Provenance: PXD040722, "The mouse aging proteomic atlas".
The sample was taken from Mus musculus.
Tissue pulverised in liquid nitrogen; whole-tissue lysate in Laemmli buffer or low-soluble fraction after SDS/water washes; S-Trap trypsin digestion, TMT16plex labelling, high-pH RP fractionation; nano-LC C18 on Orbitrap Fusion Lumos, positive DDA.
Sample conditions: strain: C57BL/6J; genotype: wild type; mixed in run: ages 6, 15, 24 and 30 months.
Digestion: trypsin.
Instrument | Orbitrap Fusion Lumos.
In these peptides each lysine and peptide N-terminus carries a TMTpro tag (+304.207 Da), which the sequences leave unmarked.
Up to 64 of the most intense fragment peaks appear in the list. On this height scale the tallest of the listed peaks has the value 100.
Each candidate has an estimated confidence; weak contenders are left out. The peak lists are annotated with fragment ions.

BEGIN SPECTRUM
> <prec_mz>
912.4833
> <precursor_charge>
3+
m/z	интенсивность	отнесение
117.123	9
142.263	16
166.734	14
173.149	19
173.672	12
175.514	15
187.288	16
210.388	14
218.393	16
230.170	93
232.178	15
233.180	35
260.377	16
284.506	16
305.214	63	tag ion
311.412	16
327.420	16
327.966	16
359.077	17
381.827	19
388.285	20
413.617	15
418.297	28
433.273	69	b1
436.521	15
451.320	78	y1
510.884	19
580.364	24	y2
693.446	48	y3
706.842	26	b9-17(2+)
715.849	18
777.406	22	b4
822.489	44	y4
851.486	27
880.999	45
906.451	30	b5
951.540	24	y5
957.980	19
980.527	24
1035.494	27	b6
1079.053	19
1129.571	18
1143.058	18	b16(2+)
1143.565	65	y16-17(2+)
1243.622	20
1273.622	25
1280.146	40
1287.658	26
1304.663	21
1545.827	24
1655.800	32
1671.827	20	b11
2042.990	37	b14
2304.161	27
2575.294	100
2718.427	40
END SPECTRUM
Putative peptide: QSQEEETHRLEIEELEK - 99%
Formula: C104[13C]14H193N27[15N]4O42 | Precursor error: +0.4 ppm | Explained intensity: 37% | Backbone bonds with an ion: 10 of 16 | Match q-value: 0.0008 | Protein match: Titin (Ttn, A2ASS6) | Protein positions: 9503-9519 | Observed mass: 2734.428 Da